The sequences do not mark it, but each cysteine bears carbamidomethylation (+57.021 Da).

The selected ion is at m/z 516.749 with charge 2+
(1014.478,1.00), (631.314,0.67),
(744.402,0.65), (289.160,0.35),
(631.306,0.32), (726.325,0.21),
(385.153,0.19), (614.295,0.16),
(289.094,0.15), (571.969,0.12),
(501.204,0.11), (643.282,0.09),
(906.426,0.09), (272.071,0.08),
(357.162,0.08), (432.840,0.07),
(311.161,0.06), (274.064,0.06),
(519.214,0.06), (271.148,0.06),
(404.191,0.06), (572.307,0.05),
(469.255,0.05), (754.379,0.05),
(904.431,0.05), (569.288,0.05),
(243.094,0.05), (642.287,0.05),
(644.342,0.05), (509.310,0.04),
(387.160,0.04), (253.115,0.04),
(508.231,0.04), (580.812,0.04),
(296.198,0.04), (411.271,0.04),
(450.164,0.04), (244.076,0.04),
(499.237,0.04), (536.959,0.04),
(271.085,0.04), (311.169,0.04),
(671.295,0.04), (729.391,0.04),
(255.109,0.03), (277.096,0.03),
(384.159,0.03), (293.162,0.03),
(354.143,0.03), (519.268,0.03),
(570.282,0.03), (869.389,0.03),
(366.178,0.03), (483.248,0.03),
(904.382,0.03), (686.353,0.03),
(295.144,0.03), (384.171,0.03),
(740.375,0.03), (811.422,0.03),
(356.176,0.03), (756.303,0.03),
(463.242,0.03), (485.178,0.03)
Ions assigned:
mz,ion
289.160,y2 +NR
404.191,y3 +D
631.314,y5 +LN
744.402,y6 +L
904.431,y7 +C
289.094,b2 +QC
387.160,y3-NH3
501.204,y4-NH3
614.295,y5-NH3
271.085,b2-H2O
272.071,b2-NH3
384.171,b3-H2O
385.153,b3-NH3
726.325,b6-H2O
508.231,precursor-NH3 2+
Suggested sequence: QCLLNDNR
Assignment confidence: confident
Runners-up: n/a
Modifications: only the fixed ones | Molecular formula: C40H69N15O15S | Monoisotopic mass: 1031.4818 Da | Explained intensity: 46% | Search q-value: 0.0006 | Protein: Porphyromonas-type peptidyl-arginine deiminase (CCNA_00211, A0A0H3C5E1) | Position in protein: 159-166 | Species: Caulobacter vibrioides | Neutral mass: 1031.483 Da | Order not shown by the fragments: L4-N5, N7-R8

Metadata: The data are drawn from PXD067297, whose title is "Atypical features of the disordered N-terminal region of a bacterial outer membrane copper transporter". This one is from Caulobacter vibrioides NA1000. Experimental condition: strain: NA1000; medium: PYE. The protease here was trypsin. Instrument | timsTOF Pro.